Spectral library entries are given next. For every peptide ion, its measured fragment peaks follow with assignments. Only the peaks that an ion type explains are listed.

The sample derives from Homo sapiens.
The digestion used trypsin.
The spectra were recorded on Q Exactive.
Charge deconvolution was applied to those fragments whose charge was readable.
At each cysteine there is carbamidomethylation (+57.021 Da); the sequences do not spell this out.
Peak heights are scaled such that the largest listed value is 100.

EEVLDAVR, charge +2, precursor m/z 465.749
Mz 102.055 Int 19 "a1+"
Mz 175.119 Int 53 "y1+"
Mz 231.097 Int 28 "a2+"
Mz 241.081 Int 18 "b2-H2O+"
Mz 259.092 Int 23 "b2+"
Mz 345.224 Int 64 "y3+"
Mz 460.252 Int 96 "y4+"
Mz 573.335 Int 100 "y5+"
Mz 672.403 Int 54 "y6+"
Match confidence: very high, 99%

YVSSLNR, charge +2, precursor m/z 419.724
Mz 112.087 Int 3 "imm R-NH3"
Mz 136.075 Int 93 "imm Y"
Mz 158.092 Int 4 "y1-NH3+"
Mz 175.118 Int 21 "y1+"
Mz 228.134 Int 2 "LN internal"
Mz 235.143 Int 51 "a2+"
Mz 263.139 Int 4 "b2+"
Mz 272.134 Int 6 "y2-NH3+"
Mz 289.160 Int 2 "y2+"
Mz 402.249 Int 2 "y3+"
Mz 489.276 Int 7 "y4+"
Mz 558.297 Int 4 "y5-H2O+"
Mz 559.282 Int 5 "y5-NH3+"
Mz 576.308 Int 100 "y5+"
Mz 657.364 Int 3 "y6-H2O+"
Mz 675.377 Int 15 "y6+"
Match confidence: very high, 99%

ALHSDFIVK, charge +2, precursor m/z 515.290
Mz 110.071 Int 93 "imm H"
Mz 120.081 Int 17 "imm F"
Mz 129.102 Int 44 "y1-H2O+"
Mz 130.086 Int 45 "y1-NH3+"
Mz 147.112 Int 66 "y1+"
Mz 157.133 Int 45 "a2+"
Mz 185.128 Int 6 "b2+"
Mz 225.097 Int 12 "HS internal"
Mz 228.171 Int 6 "y2-H2O+"
Mz 246.180 Int 31 "y2+"
Mz 251.149 Int 7 "LH internal"
Mz 304.176 Int 14 "b3-H2O+"
Mz 322.188 Int 23 "b3+"
Mz 340.124 Int 13 "HSD internal"
Mz 350.134 Int 24 "SDF internal"
Mz 463.219 Int 14 "SDFI internal"
Mz 487.191 Int 33 "HSDF internal"
Mz 506.333 Int 9 "y4+"
Mz 524.245 Int 19 "b5+"
Mz 643.317 Int 19 "a6+"
Mz 671.312 Int 53 "b6+"
Mz 708.391 Int 42 "y6+"
Mz 756.401 Int 5 "a7+"
Mz 784.396 Int 22 "b7+"
Mz 827.438 Int 23 "y7-H2O+"
Mz 845.449 Int 100 "y7+"
Match confidence: very high, 99%

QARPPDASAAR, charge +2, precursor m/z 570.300
Mz 112.087 Int 3 "imm R-NH3"
Mz 158.092 Int 2 "y1-NH3+"
Mz 172.108 Int 1 "a2+"
Mz 175.119 Int 9 "y1+"
Mz 182.092 Int 1 "b2-H2O+"
Mz 183.076 Int 1 "b2-NH3+"
Mz 200.103 Int 1 "b2+"
Mz 229.129 Int 1 "y2-NH3+"
Mz 338.193 Int 1 "b3-H2O+"
Mz 339.176 Int 1 "b3-NH3+"
Mz 356.203 Int 7 "b3+"
Mz 403.200 Int 1 "b8-H2O++"
Mz 475.261 Int 13 "y5+"
Mz 590.289 Int 2 "y6+"
Mz 665.335 Int 10 "b6+"
Mz 687.341 Int 3 "y7+"
Mz 784.393 Int 24 "y8+"
Mz 823.401 Int 1 "b8+"
Mz 866.446 Int 1 "a9+"
Mz 894.438 Int 2 "b9+"
Mz 937.483 Int 3 "a10+"
Mz 965.472 Int 3 "b10+"
Mz 1139.585 Int 100 "prec+"
Match confidence: very high, 99%

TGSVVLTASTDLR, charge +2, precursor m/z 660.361
Mz 159.076 Int 14 "b2+"
Mz 159.112 Int 6 "SV-CO internal"
Mz 175.118 Int 24 "y1+"
Mz 187.107 Int 5 "SV internal"
Mz 215.138 Int 5 "LT internal"
Mz 228.097 Int 32 "b3-H2O+"
Mz 246.107 Int 24 "b3+"
Mz 288.202 Int 55 "y2+"
Mz 317.181 Int 11 "a4+"
Mz 327.165 Int 32 "b4-H2O+"
Mz 345.176 Int 17 "b4+"
Mz 416.247 Int 7 "a5+"
Mz 426.232 Int 8 "b5-H2O+"
Mz 444.244 Int 8 "b5+"
Mz 591.308 Int 15 "y5+"
Mz 662.344 Int 28 "y6+"
Mz 763.391 Int 73 "y7+"
Mz 876.475 Int 100 "y8+"
Mz 975.542 Int 70 "y9+"
Mz 1074.613 Int 8 "y10+"
Match confidence: very high, 99%